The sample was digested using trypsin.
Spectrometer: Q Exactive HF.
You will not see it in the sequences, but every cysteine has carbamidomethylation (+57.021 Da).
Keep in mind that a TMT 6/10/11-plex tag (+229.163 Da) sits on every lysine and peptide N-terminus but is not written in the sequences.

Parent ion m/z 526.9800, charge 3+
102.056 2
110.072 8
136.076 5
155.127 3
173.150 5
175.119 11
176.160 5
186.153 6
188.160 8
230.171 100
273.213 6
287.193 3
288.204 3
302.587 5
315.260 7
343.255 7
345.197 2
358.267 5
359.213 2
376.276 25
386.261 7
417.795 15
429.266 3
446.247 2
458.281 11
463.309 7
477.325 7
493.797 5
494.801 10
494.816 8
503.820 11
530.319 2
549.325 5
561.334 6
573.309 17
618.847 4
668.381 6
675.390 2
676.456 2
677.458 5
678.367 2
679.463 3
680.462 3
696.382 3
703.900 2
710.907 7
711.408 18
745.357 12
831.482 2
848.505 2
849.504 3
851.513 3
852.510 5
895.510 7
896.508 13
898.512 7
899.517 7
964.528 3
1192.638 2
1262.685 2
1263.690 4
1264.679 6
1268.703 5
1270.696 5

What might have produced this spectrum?
IDDGDKTK (confidence 0.90)

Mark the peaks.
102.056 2 ?
110.072 8 ?
136.076 5 ?
155.127 3 ?
173.150 5 ?
175.119 11 ?
176.160 5 ?
186.153 6 ?
188.160 8 ?
230.171 100 whole tag
273.213 6 ?
287.193 3 ?
288.204 3 ?
302.587 5 ?
315.260 7 a1
343.255 7 b1
345.197 2 ?
358.267 5 y1-H2O
359.213 2 ?
376.276 25 y1
386.261 7 ?
417.795 15 y3++
429.266 3 ?
446.247 2 ?
458.281 11 b2
463.309 7 ?
477.325 7 y2
493.797 5 ?
494.801 10 ?
494.816 8 y5-H2O++
503.820 11 y5++
530.319 2 ?
549.325 5 ?
561.334 6 y6++
573.309 17 b3
618.847 4 y7++
668.381 6 ?
675.390 2 ?
676.456 2 ?
677.458 5 ?
678.367 2 ?
679.463 3 ?
680.462 3 ?
696.382 3 ?
703.900 2 ?
710.907 7 ?
711.408 18 ?
745.357 12 b5
831.482 2 ?
848.505 2 ?
849.504 3 ?
851.513 3 ?
852.510 5 ?
895.510 7 ?
896.508 13 ?
898.512 7 ?
899.517 7 ?
964.528 3 ?
1192.638 2 ?
1262.685 2 ?
1263.690 4 ?
1264.679 6 ?
1268.703 5 ?
1270.696 5 ?

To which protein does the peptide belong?
eIF5-mimic protein 1 (Bzw2, Q91VK1), residues 85 to 92.

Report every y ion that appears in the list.
y1, y2, y3, y5, y6 and y7.

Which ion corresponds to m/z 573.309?
The ion observed at m/z 573.309 is b3. It represents the first 3 residues (IDD), charge 1+.

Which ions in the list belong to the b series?
b1, b2, b3 and b5.